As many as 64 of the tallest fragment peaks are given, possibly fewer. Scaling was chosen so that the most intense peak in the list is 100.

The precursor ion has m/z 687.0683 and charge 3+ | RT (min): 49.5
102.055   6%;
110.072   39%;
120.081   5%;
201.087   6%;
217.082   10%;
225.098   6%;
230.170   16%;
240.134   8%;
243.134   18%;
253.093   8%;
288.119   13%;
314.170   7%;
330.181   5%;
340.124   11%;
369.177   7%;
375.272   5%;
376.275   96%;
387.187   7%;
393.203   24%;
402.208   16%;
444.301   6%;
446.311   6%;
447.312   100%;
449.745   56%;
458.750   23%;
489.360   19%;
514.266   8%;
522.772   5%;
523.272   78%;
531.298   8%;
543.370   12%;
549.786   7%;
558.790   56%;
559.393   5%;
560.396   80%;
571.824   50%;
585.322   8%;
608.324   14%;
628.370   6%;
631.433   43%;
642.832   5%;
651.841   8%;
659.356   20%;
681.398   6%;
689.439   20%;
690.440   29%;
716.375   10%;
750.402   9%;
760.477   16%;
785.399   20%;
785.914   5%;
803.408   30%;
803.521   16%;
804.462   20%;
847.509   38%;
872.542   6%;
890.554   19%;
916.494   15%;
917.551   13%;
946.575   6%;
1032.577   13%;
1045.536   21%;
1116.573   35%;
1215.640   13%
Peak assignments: 376.275 y1 +K(tmt) | 489.360 y2 +L | 560.396 y3 +A | 689.439 y4 +E | 804.462 y5 +D | 917.551 y6 +L | 1032.577 y7 +D | 585.322 y8++ +H | 444.301 b2 +(tmt)-TI | 543.370 b3 +V | 690.440 b4 +F | 803.521 b5 +I | 890.554 b6 +S | 571.824 b8++ +HD | 628.370 b9++ +L | 750.402 b11++ +DE | 785.914 b12++ +A | 872.542 b6-H2O | 314.170 internal-EAL | 340.124 internal-SHD | 102.055 imm. E | 110.072 imm. H | 120.081 imm. F | 230.170 cleaved tag
First choice: (tmt)-TIVFISHDLDEALK(tmt)
Match confidence: 99%
Modifications: a TMT 6/10/11-plex tag on the N-terminus and a TMT 6/10/11-plex tag on K14 | Calculated mass: 2058.1767 Da | Error: +3.1 ppm | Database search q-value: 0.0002 | Order not fixed by the main ion series: T1-I2
Further peaks fit a co-eluting peptide: (tmt)-SDVQGSLEAVSEALAK(tmt)/3 at m/z 688.05, with 447.312 y2 | 531.298 b3 | 631.433 y4 | 659.356 b4 | 716.375 b5 | 760.477 y5 | 803.408 b6 | 847.509 y6 | 916.494 b7 | 946.575 y7 | 1045.536 b8 | 1116.573 b9 | 1215.640 b10

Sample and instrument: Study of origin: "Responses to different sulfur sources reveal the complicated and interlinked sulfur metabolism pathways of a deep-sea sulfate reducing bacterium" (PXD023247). Species of origin: Oceanidesulfovibrio marinus. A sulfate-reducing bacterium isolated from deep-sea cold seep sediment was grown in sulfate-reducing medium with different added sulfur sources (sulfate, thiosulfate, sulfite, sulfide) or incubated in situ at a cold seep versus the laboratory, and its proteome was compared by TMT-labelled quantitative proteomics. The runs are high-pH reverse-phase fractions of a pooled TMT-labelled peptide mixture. Protease for the digest: trypsin. The peptide ions were fragmented by HCD; the mass spectrometer was Q Exactive Plus.